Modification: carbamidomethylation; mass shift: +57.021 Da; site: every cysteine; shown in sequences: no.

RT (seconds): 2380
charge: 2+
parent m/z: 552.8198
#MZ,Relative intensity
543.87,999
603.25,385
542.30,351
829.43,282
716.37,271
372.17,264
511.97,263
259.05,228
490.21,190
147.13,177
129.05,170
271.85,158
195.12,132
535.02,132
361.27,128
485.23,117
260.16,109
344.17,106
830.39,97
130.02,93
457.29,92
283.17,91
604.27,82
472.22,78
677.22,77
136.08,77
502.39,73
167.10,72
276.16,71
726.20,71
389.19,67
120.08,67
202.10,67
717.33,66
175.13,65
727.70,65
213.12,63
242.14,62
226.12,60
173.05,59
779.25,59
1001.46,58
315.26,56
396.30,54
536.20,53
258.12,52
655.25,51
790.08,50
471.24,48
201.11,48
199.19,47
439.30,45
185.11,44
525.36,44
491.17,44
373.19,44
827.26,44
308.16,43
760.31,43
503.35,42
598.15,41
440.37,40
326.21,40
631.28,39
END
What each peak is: 147.13 (y(1)); 260.16 (y(2)); 361.27 (y(3)); 490.21 (y(4)); 603.25 (y(5)); 716.37 (y(6)); 829.43 (y(7)); 276.16 (b(2)); 389.19 (b(3)); 129.05 (y(1)-H2O); 242.14 (y(2)-H2O); 344.17 (y(3)-NH3); 472.22 (y(4)-H2O); 258.12 (b(2)-H2O); 259.05 (b(2)-NH3); 372.17 (b(3)-NH3); 485.23 (b(4)-NH3); 543.87 (parent-H2O++); 373.19 (b(3)-NH3 isotope); 491.17 (y(4) isotope); 604.27 (y(5) isotope); 717.33 (y(6) isotope); 830.39 (y(7) isotope)
Ranking:
  QM(+15.99)LLLETLK (prob. 99%)
Modifications: oxidation on M2 | Monoisotopic mass: 1103.6260 Da | Precursor error: -0.9 ppm | Intensity explained: 57% | Bond coverage: 7 of 8 | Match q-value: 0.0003 | Protein: Single-strand DNA endonuclease ASTE1 (ASTE1, Q2TB18) | Protein's organism: Homo sapiens | Order not fixed by the main ion series: Q1-M2

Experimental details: Species listed for the study: Homo sapiens and Human coronavirus OC43. Experimental condition: strain: HEK293; material: cells. Digestion: trypsin. Acquired on Orbitrap Fusion Lumos with HCD. Fragment masses are of low resolution, good to about 0.5 m/z.